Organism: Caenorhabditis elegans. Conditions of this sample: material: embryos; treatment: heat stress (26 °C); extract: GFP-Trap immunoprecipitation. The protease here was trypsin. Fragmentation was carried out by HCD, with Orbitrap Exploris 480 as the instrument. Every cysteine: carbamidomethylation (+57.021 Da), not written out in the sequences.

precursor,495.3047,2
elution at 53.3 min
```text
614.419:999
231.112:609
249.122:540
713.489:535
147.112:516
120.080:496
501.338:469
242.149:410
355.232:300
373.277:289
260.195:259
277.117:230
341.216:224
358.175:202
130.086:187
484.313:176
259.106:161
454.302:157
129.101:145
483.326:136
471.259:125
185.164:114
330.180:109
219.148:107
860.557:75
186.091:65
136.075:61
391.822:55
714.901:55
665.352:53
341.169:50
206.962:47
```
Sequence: EFVLQLIK
Conf.: high
Modified residues: none; Formula: C48H80N10O12; Calculated monoisotopic mass: 988.5957 Da; Share of listed intensity explained: 83%; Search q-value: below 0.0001; Protein's organism: Caenorhabditis elegans; Neutral mass: 988.595 Da
Peak annotations: 614.419 (y5), 249.122 (a2), 713.489 (y6), 147.112 (y1), 120.080 (F immonium), 501.338 (y4), 242.149 (internal-LQ), 355.232 (internal-LQL), 373.277 (y3), 260.195 (y2), 277.117 (b2), 341.216 (internal-VLQ), 358.175 (b3-H2O), 130.086 (y1-NH3), 484.313 (y4-NH3), 259.106 (b2-H2O), 454.302 (internal-VLQL), 129.101 (y1-H2O), 483.326 (y4-H2O), 471.259 (b4-H2O), 860.557 (y7)